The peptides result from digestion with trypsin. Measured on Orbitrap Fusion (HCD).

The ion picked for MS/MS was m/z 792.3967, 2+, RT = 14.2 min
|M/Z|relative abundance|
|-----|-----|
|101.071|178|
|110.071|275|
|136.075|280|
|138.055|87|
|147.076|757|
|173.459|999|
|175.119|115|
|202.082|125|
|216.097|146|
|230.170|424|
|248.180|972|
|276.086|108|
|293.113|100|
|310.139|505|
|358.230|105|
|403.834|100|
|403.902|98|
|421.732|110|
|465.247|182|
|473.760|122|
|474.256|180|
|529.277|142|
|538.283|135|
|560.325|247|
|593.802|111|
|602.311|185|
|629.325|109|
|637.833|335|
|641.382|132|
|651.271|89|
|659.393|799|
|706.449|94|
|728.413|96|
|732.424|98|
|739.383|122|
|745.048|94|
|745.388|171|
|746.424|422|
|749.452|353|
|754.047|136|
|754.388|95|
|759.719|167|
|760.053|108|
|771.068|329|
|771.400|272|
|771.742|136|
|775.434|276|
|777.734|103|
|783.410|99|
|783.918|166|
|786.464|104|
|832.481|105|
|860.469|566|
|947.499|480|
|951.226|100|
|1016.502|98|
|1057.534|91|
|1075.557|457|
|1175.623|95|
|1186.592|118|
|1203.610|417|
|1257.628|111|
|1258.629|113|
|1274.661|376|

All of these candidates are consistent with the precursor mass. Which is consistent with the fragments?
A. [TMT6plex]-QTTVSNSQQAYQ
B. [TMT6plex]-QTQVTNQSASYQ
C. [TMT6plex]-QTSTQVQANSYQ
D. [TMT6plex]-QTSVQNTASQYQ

Answer: A

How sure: very strong
Ion assignments:
b4 659.393
y1 147.076
b6 860.469
y2 310.139
b7 947.499
b8 1075.557
tag ion 230.170
b5 746.424
b9 1203.610
b10 1274.661
Imm-Y 136.075
b3 560.325
Imm-Q 101.071
internal SQ 216.097
b4-H2O 641.382
internal SN 202.082
b9-NH3 1186.592
b10-NH3 iso1 1258.629
b10-NH3 1257.628
b1 358.230
y2-NH3 293.113
b5-H2O 728.413
a9 1175.623